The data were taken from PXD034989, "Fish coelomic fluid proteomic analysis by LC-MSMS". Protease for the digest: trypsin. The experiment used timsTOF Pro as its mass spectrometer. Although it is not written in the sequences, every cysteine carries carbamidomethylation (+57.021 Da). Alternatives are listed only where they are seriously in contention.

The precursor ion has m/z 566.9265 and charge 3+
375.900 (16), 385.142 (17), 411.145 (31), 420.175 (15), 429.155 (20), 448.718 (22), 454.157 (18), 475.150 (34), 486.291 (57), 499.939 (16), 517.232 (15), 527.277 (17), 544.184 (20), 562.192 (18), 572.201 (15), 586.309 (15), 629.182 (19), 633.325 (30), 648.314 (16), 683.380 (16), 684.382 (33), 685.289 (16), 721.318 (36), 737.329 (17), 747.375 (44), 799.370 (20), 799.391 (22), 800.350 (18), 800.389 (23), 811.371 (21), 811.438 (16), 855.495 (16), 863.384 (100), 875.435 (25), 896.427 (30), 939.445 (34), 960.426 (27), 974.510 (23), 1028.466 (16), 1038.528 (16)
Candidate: VDEDTTVQVDM[Oxidation]M[Oxidation]KR (90%)
PTMs: oxidation on M11 and oxidation on M12
Chemical formula: C67H115N19O28S2
Calculated monoisotopic mass: 1697.7600 Da
Error: -1.4 ppm
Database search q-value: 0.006
Precursor neutral mass: 1697.758 Da
Residues the ladder does not order: D2-T6, V9-R14
Peaks accounted for:
y7	939.445
y7-CH4SO	875.435
y8-CH4SO	974.510
y6	811.371
y13(2+)	800.350
y8	1038.528
y5-CH4SO	648.314